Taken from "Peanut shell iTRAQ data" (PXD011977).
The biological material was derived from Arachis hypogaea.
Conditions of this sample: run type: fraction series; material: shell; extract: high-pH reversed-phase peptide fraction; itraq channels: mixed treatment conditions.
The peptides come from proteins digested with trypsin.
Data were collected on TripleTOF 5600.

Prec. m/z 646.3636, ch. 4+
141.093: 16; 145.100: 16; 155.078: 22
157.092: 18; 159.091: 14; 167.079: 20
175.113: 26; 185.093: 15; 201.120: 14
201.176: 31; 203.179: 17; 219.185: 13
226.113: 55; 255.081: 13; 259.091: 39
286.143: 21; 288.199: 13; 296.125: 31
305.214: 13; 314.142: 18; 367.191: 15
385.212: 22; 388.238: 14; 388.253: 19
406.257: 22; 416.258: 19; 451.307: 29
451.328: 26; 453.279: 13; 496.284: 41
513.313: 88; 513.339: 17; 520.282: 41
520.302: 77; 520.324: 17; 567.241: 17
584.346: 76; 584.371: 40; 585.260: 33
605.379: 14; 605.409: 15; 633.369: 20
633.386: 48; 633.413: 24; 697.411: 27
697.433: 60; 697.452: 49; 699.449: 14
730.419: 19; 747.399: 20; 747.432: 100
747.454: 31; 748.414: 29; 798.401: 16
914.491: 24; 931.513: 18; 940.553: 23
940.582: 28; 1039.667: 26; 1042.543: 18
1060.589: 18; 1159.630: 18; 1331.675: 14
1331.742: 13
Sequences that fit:
#1 [iTRAQ8plex]-TNLNPSEVGDIVVGSVLAPGALR | 0.99
Mods: an iTRAQ 8-plex tag on the N-terminus | Theoretical neutral mass: 2581.4382 Da | Matched intensity: 40% | Bonds covered: 14 of 22 | Observed mass: 2581.425 Da | Residues the ladder does not order: P5-S6, E7-V8, G9-D10, I11-V12, G14-V16, G20-A21, L22-R23
Identified fragments:
b4	747.432
y5	513.313
b2	520.302
y6	584.346
y7	697.433
b3	633.386
y5-NH3	496.284
b6-NH3	914.491
y10	940.553
b1	406.257
y4	416.258
b8	1159.630
b6	931.513
b7-H2O	1042.543
y11^2	520.324
b10	1331.675
y2	288.199
whole tag	305.214